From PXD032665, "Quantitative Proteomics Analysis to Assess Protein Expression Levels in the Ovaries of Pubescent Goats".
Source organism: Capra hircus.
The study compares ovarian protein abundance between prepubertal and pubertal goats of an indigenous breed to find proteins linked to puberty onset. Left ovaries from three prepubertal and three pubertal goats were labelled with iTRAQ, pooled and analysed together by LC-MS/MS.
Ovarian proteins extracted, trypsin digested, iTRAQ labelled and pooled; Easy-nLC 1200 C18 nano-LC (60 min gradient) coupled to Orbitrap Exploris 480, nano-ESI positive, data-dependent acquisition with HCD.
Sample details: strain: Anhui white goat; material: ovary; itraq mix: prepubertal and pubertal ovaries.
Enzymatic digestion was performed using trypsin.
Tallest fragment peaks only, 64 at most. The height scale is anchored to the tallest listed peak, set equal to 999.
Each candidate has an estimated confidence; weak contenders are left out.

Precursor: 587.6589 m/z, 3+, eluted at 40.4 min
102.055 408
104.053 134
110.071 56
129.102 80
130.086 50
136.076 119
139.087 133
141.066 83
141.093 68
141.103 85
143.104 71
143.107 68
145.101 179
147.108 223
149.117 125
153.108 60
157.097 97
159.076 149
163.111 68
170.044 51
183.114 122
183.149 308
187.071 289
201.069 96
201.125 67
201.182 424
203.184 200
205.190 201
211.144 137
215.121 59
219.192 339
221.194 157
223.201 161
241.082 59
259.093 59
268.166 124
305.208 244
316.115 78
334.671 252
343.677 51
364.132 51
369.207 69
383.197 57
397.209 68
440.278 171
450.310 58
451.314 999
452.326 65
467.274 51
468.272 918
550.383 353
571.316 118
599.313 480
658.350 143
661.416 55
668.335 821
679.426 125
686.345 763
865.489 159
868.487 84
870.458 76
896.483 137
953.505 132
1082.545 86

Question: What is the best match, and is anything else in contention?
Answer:
  [iTRAQ8plex]-YMSPLGEEVK[iTRAQ8plex]	0.99

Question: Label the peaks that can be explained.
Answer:
m/z 102.055: Imm-E
m/z 104.053: Imm-M
m/z 136.076: Imm-Y
m/z 159.076: int. GE-CO
m/z 183.149: int. PL-CO
m/z 187.071: int. GE
m/z 211.144: int. PL
m/z 241.082: int. EE-H2O
m/z 259.093: int. EE
m/z 268.166: int. PLG
m/z 305.208: intact tag
m/z 316.115: int. GEE
m/z 397.209: int. PLGE
m/z 440.278: a1
m/z 451.314: y1
m/z 468.272: b1
m/z 550.383: y2
m/z 571.316: a2
m/z 599.313: b2
m/z 658.350: a3
m/z 661.416: y3-H2O
m/z 668.335: b3-H2O
m/z 679.426: y3
m/z 686.345: b3
m/z 865.489: y5
m/z 868.487: a5
m/z 896.483: b5
m/z 953.505: b6
m/z 1082.545: b7